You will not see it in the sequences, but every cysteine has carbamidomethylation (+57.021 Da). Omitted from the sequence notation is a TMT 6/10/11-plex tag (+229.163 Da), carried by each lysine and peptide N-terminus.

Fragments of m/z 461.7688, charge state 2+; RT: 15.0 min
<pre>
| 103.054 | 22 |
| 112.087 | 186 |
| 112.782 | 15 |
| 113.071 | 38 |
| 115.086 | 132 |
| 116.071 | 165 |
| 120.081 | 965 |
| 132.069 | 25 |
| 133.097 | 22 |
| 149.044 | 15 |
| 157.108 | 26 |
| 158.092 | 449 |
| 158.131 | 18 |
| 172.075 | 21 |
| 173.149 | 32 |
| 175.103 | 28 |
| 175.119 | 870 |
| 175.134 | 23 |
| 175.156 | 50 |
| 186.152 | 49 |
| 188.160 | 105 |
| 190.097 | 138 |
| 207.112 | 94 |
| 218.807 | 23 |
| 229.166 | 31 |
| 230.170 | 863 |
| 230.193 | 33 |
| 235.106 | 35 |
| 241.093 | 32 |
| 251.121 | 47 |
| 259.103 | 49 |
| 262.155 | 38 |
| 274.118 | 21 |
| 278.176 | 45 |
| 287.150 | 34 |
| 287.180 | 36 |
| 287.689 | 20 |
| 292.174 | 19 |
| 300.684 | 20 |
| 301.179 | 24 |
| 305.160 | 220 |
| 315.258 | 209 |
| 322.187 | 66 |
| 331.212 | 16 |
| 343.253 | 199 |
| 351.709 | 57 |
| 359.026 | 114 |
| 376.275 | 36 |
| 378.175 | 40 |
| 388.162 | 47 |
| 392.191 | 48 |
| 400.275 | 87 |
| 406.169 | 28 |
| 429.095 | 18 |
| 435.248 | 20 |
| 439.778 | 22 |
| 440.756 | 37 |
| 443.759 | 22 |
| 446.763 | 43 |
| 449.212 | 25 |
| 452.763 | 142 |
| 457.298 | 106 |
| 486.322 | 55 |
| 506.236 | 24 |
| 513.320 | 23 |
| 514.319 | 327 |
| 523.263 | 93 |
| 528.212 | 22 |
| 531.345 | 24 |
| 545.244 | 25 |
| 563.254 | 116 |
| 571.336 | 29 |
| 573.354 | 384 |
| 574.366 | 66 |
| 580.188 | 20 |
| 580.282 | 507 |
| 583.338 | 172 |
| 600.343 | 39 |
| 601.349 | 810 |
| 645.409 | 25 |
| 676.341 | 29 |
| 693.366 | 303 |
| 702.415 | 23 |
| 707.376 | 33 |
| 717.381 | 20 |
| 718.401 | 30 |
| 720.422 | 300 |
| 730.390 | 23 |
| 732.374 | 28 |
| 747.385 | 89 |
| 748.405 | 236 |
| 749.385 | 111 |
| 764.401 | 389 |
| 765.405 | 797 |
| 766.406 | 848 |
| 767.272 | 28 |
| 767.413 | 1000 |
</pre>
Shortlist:
- LGGGSFR, probability 0.99
Modified residues: only the fixed ones | Formula: C38[13C]4H68N11[15N]O11 | Calculated mass: 921.5235 Da | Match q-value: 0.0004 | Order taken from the database: none
Peak identities:
| m/z | ion |
|---|---|
| 175.119 | y1 |
| 322.187 | y2 |
| 523.263 | y5 |
| 580.282 | y6 |
| 343.253 | b1 |
| 400.275 | b2 |
| 457.298 | b3 |
| 514.319 | b4 |
| 601.349 | b5 |
| 157.108 | y1-H2O |
| 158.092 | y1-NH3 |
| 305.160 | y2-NH3 |
| 392.191 | y3-NH3 |
| 449.212 | y4-NH3 |
| 506.236 | y5-NH3 |
| 563.254 | y6-NH3 |
| 583.338 | b5-H2O |
| 315.258 | a1 |
| 486.322 | a4 |
| 573.354 | a5 |
| 452.763 | precursor-H2O++ |
| 207.112 | SF-CO internal |
| 235.106 | SF internal |
| 259.103 | GGGS internal |
| 112.087 | immonium R-NH3 |
| 120.081 | immonium F |
| 230.170 | intact tag |

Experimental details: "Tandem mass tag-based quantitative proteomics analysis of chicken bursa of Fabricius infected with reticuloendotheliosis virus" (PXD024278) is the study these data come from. Source species: Gallus gallus. The sample: strain: specific-pathogen-free chicken; material: bursa of Fabricius; fraction: 5. The proteins had been digested by trypsin. Run on Q Exactive Plus, fragmented with HCD.